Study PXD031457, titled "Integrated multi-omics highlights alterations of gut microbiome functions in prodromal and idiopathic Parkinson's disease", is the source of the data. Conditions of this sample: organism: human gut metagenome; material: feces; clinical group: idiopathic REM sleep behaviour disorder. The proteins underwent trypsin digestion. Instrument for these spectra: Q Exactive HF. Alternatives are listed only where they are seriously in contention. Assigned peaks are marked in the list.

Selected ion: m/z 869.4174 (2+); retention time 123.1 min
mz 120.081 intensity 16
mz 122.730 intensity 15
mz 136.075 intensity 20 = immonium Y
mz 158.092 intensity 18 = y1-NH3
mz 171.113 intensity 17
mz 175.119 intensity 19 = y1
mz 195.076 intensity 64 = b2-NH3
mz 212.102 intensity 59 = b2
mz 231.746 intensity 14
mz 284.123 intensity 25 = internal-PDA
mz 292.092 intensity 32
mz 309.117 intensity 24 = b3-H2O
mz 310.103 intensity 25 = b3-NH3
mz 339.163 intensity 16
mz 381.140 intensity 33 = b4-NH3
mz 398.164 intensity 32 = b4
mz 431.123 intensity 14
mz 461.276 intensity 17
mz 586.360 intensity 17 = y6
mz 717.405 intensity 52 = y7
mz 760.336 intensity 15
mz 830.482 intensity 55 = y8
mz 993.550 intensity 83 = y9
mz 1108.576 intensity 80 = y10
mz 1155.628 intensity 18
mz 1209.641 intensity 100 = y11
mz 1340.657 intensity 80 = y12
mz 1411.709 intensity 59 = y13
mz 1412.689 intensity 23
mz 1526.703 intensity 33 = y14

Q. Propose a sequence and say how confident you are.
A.
1. NPDAMTDYLMAIVGAR, 0.99

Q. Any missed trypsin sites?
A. No missed cleavages.

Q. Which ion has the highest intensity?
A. m/z 1209.641 is labelled y11, which refers to the last 11 residues (TDYLMAIVGAR), charge 1+.

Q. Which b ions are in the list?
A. b2 and b4.

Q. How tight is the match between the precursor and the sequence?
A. Calculation gives m/z 869.4186, hence an error of -1.3 ppm.